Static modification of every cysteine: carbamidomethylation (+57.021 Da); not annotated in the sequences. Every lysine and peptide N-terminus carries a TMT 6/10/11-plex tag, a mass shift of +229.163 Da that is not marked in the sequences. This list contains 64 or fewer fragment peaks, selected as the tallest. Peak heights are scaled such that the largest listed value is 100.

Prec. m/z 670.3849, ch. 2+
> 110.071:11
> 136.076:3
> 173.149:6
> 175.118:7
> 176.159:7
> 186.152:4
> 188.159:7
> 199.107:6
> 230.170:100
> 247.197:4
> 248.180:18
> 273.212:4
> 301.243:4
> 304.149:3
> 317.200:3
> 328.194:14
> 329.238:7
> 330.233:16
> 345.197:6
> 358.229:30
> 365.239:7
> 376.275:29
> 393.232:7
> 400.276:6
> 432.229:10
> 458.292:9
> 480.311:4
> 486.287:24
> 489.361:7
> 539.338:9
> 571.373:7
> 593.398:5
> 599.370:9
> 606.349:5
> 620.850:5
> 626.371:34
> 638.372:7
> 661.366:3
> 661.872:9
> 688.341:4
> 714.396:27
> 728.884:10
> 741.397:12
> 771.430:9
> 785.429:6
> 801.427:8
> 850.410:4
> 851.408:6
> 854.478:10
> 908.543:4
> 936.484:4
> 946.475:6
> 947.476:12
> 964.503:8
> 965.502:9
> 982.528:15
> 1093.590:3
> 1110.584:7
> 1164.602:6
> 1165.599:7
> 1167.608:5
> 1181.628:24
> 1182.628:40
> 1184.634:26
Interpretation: QQLDSYK [confident, 99%]
Mods: only the fixed ones
Elemental formula: C54[13C]8H100N12[15N]2O18
Theoretical neutral mass: 1338.7549 Da
Bond coverage: 6 of 6
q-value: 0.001
Protein match: Ubiquitin-like modifier-activating enzyme 1 (Uba1, Q02053)
Protein's organism: Mus musculus
Precursor neutral mass: 1338.755 Da
Cleavage: one end was not made by the enzyme
Ion assignments:
> 110.071:11 (?)
> 136.076:3 (immonium Y)
> 173.149:6 (?)
> 175.118:7 (?)
> 176.159:7 (?)
> 186.152:4 (?)
> 188.159:7 (?)
> 199.107:6 (?)
> 230.170:100 (tag ion)
> 247.197:4 (?)
> 248.180:18 (?)
> 273.212:4 (?)
> 301.243:4 (?)
> 304.149:3 (?)
> 317.200:3 (?)
> 328.194:14 (?)
> 329.238:7 (?)
> 330.233:16 (a1)
> 345.197:6 (?)
> 358.229:30 (b1)
> 365.239:7 (?)
> 376.275:29 (y1)
> 393.232:7 (?)
> 400.276:6 (?)
> 432.229:10 (?)
> 458.292:9 (a2)
> 480.311:4 (?)
> 486.287:24 (b2)
> 489.361:7 (?)
> 539.338:9 (y2)
> 571.373:7 (a3)
> 593.398:5 (?)
> 599.370:9 (b3)
> 606.349:5 (?)
> 620.850:5 (?)
> 626.371:34 (y3)
> 638.372:7 (?)
> 661.366:3 (?)
> 661.872:9 (precursor-NH3 2+)
> 688.341:4 (?)
> 714.396:27 (b4)
> 728.884:10 (?)
> 741.397:12 (y4)
> 771.430:9 (?)
> 785.429:6 (?)
> 801.427:8 (b5)
> 850.410:4 (?)
> 851.408:6 (?)
> 854.478:10 (y5)
> 908.543:4 (?)
> 936.484:4 (?)
> 946.475:6 (b6-H2O)
> 947.476:12 (b6-NH3)
> 964.503:8 (?)
> 965.502:9 (y6-NH3)
> 982.528:15 (y6)
> 1093.590:3 (?)
> 1110.584:7 (?)
> 1164.602:6 (?)
> 1165.599:7 (?)
> 1167.608:5 (?)
> 1181.628:24 (?)
> 1182.628:40 (?)
> 1184.634:26 (?)

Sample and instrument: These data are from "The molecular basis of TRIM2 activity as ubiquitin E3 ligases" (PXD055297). Species listed for the study: Homo sapiens and Mus musculus. Sample details: method: TMT isobaric labelling, high pH reversed-phase fractionation, nanoLC-MS/MS DDA; fraction: fraction 10. The enzyme used for digestion was trypsin. The fragmentation method was HCD.